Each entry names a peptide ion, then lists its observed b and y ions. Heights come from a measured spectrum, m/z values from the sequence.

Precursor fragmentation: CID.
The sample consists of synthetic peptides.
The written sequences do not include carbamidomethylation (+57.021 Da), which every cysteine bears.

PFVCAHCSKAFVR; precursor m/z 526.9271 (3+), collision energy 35
175.119 1 y1
211.132 1 y3²⁺
245.128 12 b2
274.187 1 y2
344.197 3 b3
354.214 1 y6²⁺
356.665 1 b6²⁺
421.256 3 y3
434.229 6 y7²⁺
436.681 2 b7²⁺
480.197 1 b8²⁺
492.293 6 y4
502.758 10 y8²⁺
504.228 2 b4
538.277 6 y9²⁺
544.244 3 b9²⁺
575.265 2 b5
579.763 1 b10²⁺
618.292 36 y10²⁺
620.388 2 y5
653.297 1 b11²⁺
667.826 100 y11²⁺
702.831 1 b12²⁺
707.420 5 y6
712.324 4 b6
741.361 29 y12²⁺
867.451 4 y7
872.354 1 b7
959.386 1 b8
1004.509 1 y8
1075.547 1 y9
1087.481 1 b9
1235.577 1 y10
1305.587 1 b11

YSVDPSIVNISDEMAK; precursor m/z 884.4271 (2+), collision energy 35
251.103 2 b2
349.190 3 y3
350.171 4 b3
454.213 3 y8²⁺
465.198 33 b4
478.233 6 y4
503.747 1 y9²⁺
560.289 1 y10²⁺
562.251 2 b5
593.260 5 y5
603.805 2 y11²⁺
649.283 6 b6
652.332 54 y12²⁺
680.292 36 y6
709.845 15 y13²⁺
759.379 12 y14²⁺
762.367 29 b7
793.376 11 y7
861.435 17 b8
907.419 39 y8
975.478 4 b9
1006.487 56 y9
1088.562 10 b10
1119.571 8 y10
1175.594 11 b11
1206.604 7 y11
1290.621 3 b12
1303.656 100 y12
1418.683 22 y13
1419.664 25 b13
1517.752 2 y14
1550.704 2 b14
1604.784 3 y15
1621.741 4 b15

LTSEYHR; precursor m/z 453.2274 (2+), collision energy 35
175.119 8 y1
215.139 20 b2
302.171 1 b3
302.646 1 y4²⁺
312.178 10 y2
346.162 51 y5²⁺
366.172 1 b6²⁺
396.685 33 y6²⁺
431.214 11 b4
475.241 18 y3
594.277 2 b5
604.284 15 y4
691.316 100 y5
731.336 9 b6
792.363 11 y6

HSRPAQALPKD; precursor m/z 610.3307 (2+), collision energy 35
225.098 2 b2
262.140 4 y2
272.160 1 y5²⁺
275.148 1 b5²⁺
336.190 1 y6²⁺
339.178 1 b6²⁺
359.193 31 y3
374.696 3 b7²⁺
381.199 4 b3
420.235 3 y8²⁺
431.238 6 b8²⁺
472.277 4 y4
478.252 1 b4
479.764 6 b9²⁺
498.285 2 y9²⁺
541.801 5 y10²⁺
543.812 23 b10²⁺
549.289 3 b5
671.372 1 y6
677.348 4 b6
742.409 1 y7
748.385 4 b7
839.462 5 y8
861.469 100 b8
958.522 1 b9
995.563 2 y9
1082.595 2 y10

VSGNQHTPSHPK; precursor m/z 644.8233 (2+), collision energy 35
244.129 44 b3
244.166 44 y2
312.148 6 b6²⁺
381.224 2 y3
466.241 7 y8²⁺
468.257 2 y4
486.231 5 b5
523.244 22 b10²⁺
523.262 22 y9²⁺
551.773 18 y10²⁺
565.309 100 y5
571.771 15 b11²⁺
595.289 17 y11²⁺
623.290 60 b6
666.357 9 y6
724.337 47 b7
803.416 20 y7
908.422 5 b9
931.474 6 y8
1045.481 91 b10
1045.517 91 y9
1102.539 8 y10

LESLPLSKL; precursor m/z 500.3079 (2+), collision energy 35
243.134 43 b2
260.197 4 y2
279.186 1 y5²⁺
330.166 10 b3
335.729 1 y6²⁺
347.229 5 y3
379.245 1 y7²⁺
434.761 10 b8²⁺
443.250 15 b4
460.313 1 y4
540.303 1 b5
557.366 65 y5
653.387 4 b6
670.450 9 y6
740.419 6 b7
757.482 100 y7
868.514 8 b8
886.524 5 y8

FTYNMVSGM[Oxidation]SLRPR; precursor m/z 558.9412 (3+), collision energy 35
175.119 1 y1
249.123 8 b2
271.182 1 y4²⁺
272.172 1 y2
314.698 1 y5²⁺
388.216 1 y6²⁺
412.187 2 b3
416.727 2 y7²⁺
428.273 2 y3
460.243 5 y8²⁺
509.777 11 y9²⁺
526.230 5 b4
541.357 17 y4
575.297 10 y10²⁺
628.389 1 y5
632.318 30 y11²⁺
657.270 2 b5
702.326 1 b12²⁺
713.850 100 y12²⁺
750.852 1 b13²⁺
756.339 2 b6
764.374 18 y13²⁺
775.424 1 y6
832.446 1 y7
843.371 1 b7
900.392 1 b8
919.478 1 y8
1018.546 1 y9
1047.427 1 b9
1134.459 1 b10
1247.543 1 b11

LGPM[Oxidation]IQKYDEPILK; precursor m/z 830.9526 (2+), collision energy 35
260.197 12 y2
268.166 1 b3
373.281 5 y3
392.723 1 b7²⁺
415.201 11 b4
439.237 2 y7²⁺
470.334 72 y4
474.255 1 b8²⁺
503.284 1 y8²⁺
528.285 14 b5
531.768 6 b9²⁺
567.314 1 y9²⁺
596.289 2 b10²⁺
599.376 78 y5
623.856 3 y10²⁺
644.816 11 b11²⁺
656.344 20 b6
697.373 3 y11²⁺
701.358 29 b12²⁺
714.403 91 y6
745.900 64 y12²⁺
757.900 10 b13²⁺
774.411 24 y13²⁺
784.439 12 b7
877.467 42 y7
947.502 10 b8
1005.562 37 y8
1062.529 100 b9
1133.620 32 y9
1191.571 65 b10
1246.704 14 y10
1288.624 3 b11
1393.740 2 y11
1401.708 19 b12
1490.792 1 y12
1514.792 9 b13
1547.814 1 y13

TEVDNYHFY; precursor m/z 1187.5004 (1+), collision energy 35
329.150 1 y2
330.166 1 b3
445.193 1 b4
466.208 20 y3
559.236 1 b5
629.272 7 y4
722.299 6 b6
743.315 13 y5
858.342 8 y6
859.358 53 b7
957.410 16 y7
1006.427 100 b8
1086.453 1 y8

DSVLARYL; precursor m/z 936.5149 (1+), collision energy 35
295.165 1 y2
302.135 1 b3
415.219 2 b4
451.266 1 y3
486.256 1 b5
522.303 1 y4
635.388 2 y5
642.357 14 b6
734.456 2 y6
805.420 7 b7
821.488 100 y7